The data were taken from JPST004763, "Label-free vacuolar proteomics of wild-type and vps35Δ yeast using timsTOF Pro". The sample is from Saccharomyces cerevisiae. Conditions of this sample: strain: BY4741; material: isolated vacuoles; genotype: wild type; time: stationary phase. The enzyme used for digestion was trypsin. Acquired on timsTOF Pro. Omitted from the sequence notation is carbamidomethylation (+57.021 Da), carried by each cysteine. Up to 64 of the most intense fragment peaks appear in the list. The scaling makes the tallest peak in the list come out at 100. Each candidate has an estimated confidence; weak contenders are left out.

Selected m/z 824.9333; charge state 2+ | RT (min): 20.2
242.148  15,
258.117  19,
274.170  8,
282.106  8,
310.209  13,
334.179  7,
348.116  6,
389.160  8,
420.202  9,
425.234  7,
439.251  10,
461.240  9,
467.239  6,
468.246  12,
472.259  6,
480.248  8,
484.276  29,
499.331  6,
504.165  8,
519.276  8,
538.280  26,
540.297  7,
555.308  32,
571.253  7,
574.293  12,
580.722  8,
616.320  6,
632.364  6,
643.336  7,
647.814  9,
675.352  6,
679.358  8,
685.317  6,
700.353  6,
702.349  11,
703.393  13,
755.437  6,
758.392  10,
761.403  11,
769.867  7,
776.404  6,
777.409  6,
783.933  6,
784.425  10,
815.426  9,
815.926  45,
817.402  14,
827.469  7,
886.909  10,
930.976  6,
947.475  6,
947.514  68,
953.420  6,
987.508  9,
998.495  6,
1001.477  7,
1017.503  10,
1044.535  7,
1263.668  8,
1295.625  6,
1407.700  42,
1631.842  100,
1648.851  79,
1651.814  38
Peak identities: 242.148 b2 | 420.202 y4 | 467.239 b4-NH3 | 484.276 b4 | 519.276 y5 | 538.280 b5-NH3 | 555.308 b5 | 574.293 y11-H2O^2+ | 632.364 y6 | 647.814 y12^2+ | 685.317 b6-NH3 | 702.349 b6 | 703.393 y7 | 815.926 parent-H2O^2+ | 947.514 y9 | 1017.503 b9 | 1407.700 y13 | 1648.851 parent
Ranking: {"QLIEAM(ox)PFAIVGSEK": "99%"}
Modified residues: oxidation on M6
Theoretical neutral mass: 1647.8542 Da
Precursor error: -1.3 ppm
Cleavages seen: 9 of 14
Protein's organism: Saccharomyces cerevisiae
Measured neutral mass: 1647.852 Da
Stretches of unproven order: Q1-L2, P7-F8, G12-K15